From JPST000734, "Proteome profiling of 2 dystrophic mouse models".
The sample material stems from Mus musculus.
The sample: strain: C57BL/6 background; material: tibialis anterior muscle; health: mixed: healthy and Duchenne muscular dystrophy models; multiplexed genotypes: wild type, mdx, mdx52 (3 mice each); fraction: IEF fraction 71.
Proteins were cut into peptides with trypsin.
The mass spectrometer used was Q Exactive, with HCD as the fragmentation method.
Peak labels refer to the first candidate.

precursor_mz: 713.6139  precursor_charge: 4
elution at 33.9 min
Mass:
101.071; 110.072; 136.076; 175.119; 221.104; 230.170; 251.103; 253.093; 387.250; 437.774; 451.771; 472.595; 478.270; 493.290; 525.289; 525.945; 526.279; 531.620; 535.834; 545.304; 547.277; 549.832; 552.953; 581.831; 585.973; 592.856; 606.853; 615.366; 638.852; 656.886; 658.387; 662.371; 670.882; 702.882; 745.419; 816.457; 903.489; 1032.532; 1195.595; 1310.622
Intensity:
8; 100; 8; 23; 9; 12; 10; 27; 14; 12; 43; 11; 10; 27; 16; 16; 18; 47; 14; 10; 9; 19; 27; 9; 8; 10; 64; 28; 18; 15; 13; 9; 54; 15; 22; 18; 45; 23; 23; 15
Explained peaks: y1 175.119 | y4 545.304 | y5 658.387 | y6 745.419 | y7 816.457 | y8 903.489 | y9 1032.532 | y10 1195.595 | y11 1310.622 | b3 2+ 387.250 | b4 2+ 451.771 | b5 2+ 525.289 | b6 2+ 581.831 | b7 2+ 638.852 | b8 2+ 702.882 | b10 3+ 552.953 | internal HD 253.093 | immonium Q 101.071 | immonium H 110.072 | immonium Y 136.076 | cleaved tag 230.170
Sequence: [TMT6plex]-GK[TMT6plex]EEM[Oxidation]LNQHDYESASLQE[Methyl]VR
Probability: 0.85
Alternative assignments: anything else (0.15)
Modifications: a TMT 6/10/11-plex tag on the N-terminus, a TMT 6/10/11-plex tag on K2, oxidation on M5 and methylation on E18; Chemical formula: C115[13C]8H197N31[15N]2O42S; Theoretical neutral mass: 2850.4224 Da; Precursor mass error: +1.4 ppm; Share of listed intensity explained: 55%; Bonds covered: 15 of 19; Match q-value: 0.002; From protein: Alpha-actinin-3 (Actn3, O88990); Protein positions: 425-444; Neutral mass: 2850.426 Da